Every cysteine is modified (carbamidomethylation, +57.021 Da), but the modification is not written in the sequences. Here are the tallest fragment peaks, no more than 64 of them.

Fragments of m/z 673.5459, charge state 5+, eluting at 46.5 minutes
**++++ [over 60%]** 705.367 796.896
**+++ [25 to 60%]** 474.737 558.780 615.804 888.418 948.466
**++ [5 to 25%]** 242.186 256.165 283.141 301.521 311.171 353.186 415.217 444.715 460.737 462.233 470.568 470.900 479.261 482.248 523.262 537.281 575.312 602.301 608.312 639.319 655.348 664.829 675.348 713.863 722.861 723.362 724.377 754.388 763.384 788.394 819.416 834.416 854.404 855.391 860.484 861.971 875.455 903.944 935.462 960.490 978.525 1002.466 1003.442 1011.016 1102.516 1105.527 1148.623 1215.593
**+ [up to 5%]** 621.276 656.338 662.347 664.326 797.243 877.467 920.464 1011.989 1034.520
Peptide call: GHGRPVSAGEPANLTLVDPAYRGEVDPAGFASR
How sure: 0.90
Elemental formula: C146H227N45O47
Monoisotopic mass: 3362.6756 Da
Precursor mass error: +5.2 ppm
Matched intensity: 62%
Assigned peaks: 283.141 internal PAN, 353.186 y7^2, 474.737 b10^2, 482.248 b15^3, 523.262 b11^2, 537.281 y5, 558.780 b12^2, 608.312 y6, 615.804 b13^2, 705.367 y7, 713.863 b15-18^2, 722.861 b15^2, 723.362 b15^2 isotope, 796.896 y15^2, 819.416 b9, 854.404 y16^2, 903.944 y17^2, 920.464 a10, 948.466 b10, 960.490 y18^2, 1011.016 y19^2, 1105.527 y11

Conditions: Material from Streptomyces peucetius subsp. caesius was analysed. Digestion enzyme: trypsin. The peptide ions were fragmented by HCD; the mass spectrometer was Q Exactive HF.